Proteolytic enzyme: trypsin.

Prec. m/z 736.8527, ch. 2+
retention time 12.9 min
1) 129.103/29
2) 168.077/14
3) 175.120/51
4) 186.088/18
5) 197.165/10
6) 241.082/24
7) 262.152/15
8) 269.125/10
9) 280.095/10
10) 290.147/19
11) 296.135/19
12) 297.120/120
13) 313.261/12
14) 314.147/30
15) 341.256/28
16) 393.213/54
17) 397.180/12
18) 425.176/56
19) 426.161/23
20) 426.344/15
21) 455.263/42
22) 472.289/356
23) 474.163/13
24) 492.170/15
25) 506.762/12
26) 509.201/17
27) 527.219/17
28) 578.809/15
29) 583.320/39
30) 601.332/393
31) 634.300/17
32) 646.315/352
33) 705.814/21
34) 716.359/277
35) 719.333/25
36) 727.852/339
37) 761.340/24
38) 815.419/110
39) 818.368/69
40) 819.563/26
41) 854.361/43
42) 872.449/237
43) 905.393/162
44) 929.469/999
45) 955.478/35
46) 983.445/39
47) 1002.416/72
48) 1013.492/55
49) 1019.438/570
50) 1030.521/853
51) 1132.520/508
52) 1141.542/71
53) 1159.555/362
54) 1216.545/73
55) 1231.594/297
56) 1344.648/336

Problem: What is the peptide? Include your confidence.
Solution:
1. QGQETGGVDEPLSR (confidence 99%)

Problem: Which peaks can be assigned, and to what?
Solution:
- 175.12: y1 +R
- 262.15: y2 +S
- 472.29: y4 +PL
- 601.33: y5 +E
- 716.36: y6 +D
- 872.45: y8 +GV
- 929.47: y9 +G
- 1030.52: y10 +T
- 1159.56: y11 +E
- 1344.65: y13 +GQ
- 186.09: b2 +QG
- 314.15: b3 +Q
- 455.26: y4-NH3
- 583.32: y5-H2O
- 1013.49: y10-NH3
- 506.76: y10-H2O^2
- 1141.54: y11-H2O
- 168.08: b2-H2O
- 296.14: b3-H2O
- 297.12: b3-NH3
- 425.18: b4-H2O
- 426.16: b4-NH3
- 854.36: b9-H2O
- 727.85: precursor-H2O^2

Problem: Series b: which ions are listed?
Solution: b2 and b3.

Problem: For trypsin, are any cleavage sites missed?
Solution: No missed cleavages.

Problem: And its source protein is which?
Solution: AP2 domain transcription factor AP2XII-1 (BN1205_070880, B9PQJ9, Toxoplasma gondii), residues 1725 to 1738.

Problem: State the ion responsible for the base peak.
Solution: That peak, m/z 929.469, is y9: the last 9 residues (GGVDEPLSR), charge 1+.